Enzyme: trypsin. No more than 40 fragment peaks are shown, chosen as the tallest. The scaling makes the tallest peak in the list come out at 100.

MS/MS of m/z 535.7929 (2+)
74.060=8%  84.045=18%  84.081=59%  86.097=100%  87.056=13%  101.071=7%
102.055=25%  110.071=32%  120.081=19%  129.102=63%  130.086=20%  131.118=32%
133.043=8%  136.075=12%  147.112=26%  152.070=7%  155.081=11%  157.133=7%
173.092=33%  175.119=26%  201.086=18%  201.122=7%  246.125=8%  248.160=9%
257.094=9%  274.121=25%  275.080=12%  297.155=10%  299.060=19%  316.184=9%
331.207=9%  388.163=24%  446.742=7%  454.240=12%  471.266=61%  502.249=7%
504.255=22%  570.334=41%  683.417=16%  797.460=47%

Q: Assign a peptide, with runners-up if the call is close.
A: LC[Carbamidomethyl]NIVPAQR
Estimated probability: 0.99
Close rivals: none close

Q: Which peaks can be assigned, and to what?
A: 175.119 [y1], 471.266 [y4], 570.334 [y5], 683.417 [y6], 797.460 [y7], 274.121 [b2], 388.163 [b3], 454.240 [y4-NH3], 246.125 [a2], 297.155 [int PAQ], 84.045 [immonium Q-NH3], 86.097 [immonium L/I], 87.056 [immonium N], 101.071 [immonium Q], 133.043 [immonium C(cam)]

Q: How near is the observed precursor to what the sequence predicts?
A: Compared with the calculated m/z (535.7924), the error amounts to +0.9 ppm.

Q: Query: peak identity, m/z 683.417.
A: For m/z 683.417, the assignment is y6: the last 6 residues (IVPAQR), charge 1+.

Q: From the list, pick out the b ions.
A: b2 and b3.